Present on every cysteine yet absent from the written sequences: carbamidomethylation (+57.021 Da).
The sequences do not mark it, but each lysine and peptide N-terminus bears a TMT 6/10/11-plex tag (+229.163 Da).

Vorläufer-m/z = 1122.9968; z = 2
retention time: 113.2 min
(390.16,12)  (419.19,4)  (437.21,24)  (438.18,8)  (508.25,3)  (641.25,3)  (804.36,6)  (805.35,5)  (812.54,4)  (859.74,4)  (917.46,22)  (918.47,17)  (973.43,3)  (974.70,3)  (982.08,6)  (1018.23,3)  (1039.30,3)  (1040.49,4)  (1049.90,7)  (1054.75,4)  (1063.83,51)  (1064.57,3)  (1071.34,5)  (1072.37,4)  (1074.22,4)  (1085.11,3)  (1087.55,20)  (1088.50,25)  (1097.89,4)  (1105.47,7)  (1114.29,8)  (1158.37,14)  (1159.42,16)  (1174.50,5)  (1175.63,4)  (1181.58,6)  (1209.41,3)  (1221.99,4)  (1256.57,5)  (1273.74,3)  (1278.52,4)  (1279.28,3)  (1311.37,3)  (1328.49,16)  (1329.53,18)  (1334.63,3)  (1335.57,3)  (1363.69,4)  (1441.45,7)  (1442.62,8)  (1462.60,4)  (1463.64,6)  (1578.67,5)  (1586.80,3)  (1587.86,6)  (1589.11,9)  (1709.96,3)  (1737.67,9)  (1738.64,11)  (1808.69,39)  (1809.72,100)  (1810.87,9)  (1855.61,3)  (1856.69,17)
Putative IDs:
1. CPPGYIGLSCQDCAPGYT | 99%
Modified residues: only the fixed ones
Mass error: -2.8 ppm
Explained intensity: 37%
From protein: Basement membrane-specific heparan sulfate proteoglycan core protein (HSPG2, P98160)
Organism: Homo sapiens
Precursor neutral mass: 2243.979 Da
Specificity: one end was not made by the enzyme
Stretches of unproven order: P2-G4, G7-L8, D12-C13, P15-T18
Labelled peaks: 437.21 = y4, 508.25 = y5, 1071.34 = y9, 1158.37 = y10, 1328.49 = y12, 1441.45 = y13, 390.16 = b1, 641.25 = b4, 804.36 = b5, 917.46 = b6, 1087.55 = b8, 1174.50 = b9, 1334.63 = b10, 1462.60 = b11, 1737.67 = b13, 1808.69 = b14, 419.19 = y4-H2O, 1311.37 = y12-NH3, 1114.29 = parent-H2O^2, 438.18 = y4 13C, 1072.37 = y9 13C, 1175.63 = b9 13C, 1335.57 = b10 13C, 1738.64 = b13 13C

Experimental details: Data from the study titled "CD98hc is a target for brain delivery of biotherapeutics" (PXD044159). The analysed material came from Homo sapiens. Brain capillaries lysed in DDM buffer, sonicated, reduced/alkylated, TCA-precipitated, LysC/trypsin digested, TMT 10-plex labelled, pooled, high-pH reversed-phase fractionated into 8 fractions; LC-MS2/MS3 on Orbitrap Fusion. Proteolysis was carried out with trypsin. MS instrument: Orbitrap Fusion | fragmentation: CID. Fragments were measured at unit resolution, so match them within 0.5 m/z.